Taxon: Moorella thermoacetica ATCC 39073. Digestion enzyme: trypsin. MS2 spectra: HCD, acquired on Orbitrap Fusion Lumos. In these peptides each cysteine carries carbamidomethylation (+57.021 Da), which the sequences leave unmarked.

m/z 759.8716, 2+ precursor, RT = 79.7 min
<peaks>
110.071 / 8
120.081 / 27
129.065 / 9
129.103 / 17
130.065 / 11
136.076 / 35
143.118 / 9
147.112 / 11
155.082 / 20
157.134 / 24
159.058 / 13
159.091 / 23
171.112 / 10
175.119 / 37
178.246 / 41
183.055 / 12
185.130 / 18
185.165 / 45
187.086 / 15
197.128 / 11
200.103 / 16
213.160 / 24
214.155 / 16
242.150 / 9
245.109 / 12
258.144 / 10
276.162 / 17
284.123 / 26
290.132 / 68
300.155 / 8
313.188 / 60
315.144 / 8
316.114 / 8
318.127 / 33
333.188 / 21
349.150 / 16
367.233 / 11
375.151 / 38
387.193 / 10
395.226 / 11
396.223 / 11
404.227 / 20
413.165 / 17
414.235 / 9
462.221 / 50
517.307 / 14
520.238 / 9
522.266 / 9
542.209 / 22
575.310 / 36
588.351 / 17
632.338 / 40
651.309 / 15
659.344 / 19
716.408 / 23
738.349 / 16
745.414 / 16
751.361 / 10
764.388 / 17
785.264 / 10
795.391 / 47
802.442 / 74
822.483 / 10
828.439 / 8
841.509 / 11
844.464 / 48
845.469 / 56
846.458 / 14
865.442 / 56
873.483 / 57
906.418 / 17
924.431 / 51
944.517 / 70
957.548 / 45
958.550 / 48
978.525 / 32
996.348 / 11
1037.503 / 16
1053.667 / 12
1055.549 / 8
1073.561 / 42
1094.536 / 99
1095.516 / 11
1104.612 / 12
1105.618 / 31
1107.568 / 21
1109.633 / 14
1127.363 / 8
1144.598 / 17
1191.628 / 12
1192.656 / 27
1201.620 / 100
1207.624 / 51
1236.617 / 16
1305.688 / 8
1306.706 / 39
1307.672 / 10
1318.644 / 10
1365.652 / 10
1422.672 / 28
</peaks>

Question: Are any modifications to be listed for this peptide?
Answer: No, there is none to report.

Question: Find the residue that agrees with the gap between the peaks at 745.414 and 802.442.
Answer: The observed gap, 57.028, agrees with the residue mass of glycine (G), 57.021.

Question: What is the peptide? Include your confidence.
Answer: MWGAEAAGLGLETGR (secure, 99%)

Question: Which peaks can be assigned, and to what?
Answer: 175.119 y1, 333.188 y3, 575.310 y5, 632.338 y6, 745.414 y7, 802.442 y8, 873.483 y9, 944.517 y10, 1073.561 y11, 1144.598 y12, 1201.620 y13, 318.127 b2, 375.151 b3, 1055.549 y11-H2O, 290.132 a2, 751.361 precursor-NH3^2, 200.103 int(AAG), 242.150 int(AGL), 300.155 int(GLE), 313.188 int(AAGL), 315.144 int(WGA), 159.091 imm. W
Apparently also in the isolation window: LVNSFIQQAIQTR, 2+, precursor 759.43. Ions: 213.160 b2, 404.227 y3, 414.235 b4, 517.307 y4, 588.351 y5, 716.408 y6, 844.464 y7, 957.548 y8, 1104.612 y9, 1305.688 y11